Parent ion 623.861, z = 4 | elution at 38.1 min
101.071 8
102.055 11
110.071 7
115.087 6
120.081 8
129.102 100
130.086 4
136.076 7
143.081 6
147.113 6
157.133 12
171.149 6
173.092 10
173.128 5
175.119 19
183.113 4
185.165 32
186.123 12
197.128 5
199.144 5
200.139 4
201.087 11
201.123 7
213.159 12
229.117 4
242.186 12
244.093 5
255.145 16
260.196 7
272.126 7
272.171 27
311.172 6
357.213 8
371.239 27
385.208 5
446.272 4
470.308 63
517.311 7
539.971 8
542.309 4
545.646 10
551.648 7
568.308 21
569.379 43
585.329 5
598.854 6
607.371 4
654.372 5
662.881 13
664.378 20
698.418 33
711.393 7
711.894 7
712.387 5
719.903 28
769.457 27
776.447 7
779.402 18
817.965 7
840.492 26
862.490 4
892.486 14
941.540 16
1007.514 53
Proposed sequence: VIGKGGKTVNELQNLTAAEVVVPR
Confidence: secure, 99%
Other contenders: none
Mods: none
Chemical formula: C109H190N32O34
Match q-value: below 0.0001
Protein match: Insulin-like growth factor 2 mRNA-binding protein 1 (IGF2BP1, Q9NZI8)
Organism: Homo sapiens
Annotated peaks:
470.308 y4
569.379 y5
698.418 y6
185.165 a2
719.903 b14^2
371.239 y3
272.171 y2
769.457 y7
840.492 y8
175.119 y1
941.540 y9
255.145 y2-17
662.881 b13^2
213.159 b2
242.186 a3
186.123 y3^2
102.055 imm E
201.087 int. AE
173.092 int. TA
101.071 imm Q
357.213 int. LTAA
817.965 b16-18^2
201.123 int. TV
711.894 b14-17^2 iso1
711.393 b14-17^2
551.648 b16^3
272.126 int. AAE
776.447 b15^2
115.087 int. AA-28
143.081 int. AA
598.854 b12^2
171.149 int. VV-28
173.128 int. TV-28
197.128 int. VP
654.372 b13-17^2
199.144 int. VV
244.093 int. NE
542.309 b11^2
229.117 int. EV
183.113 int. TV-18
862.490 b17^2

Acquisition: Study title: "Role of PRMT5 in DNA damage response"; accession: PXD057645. Derived from Homo sapiens. Digest: trypsin. Acquisition details: instrument Orbitrap Exploris 240, fragmentation HCD.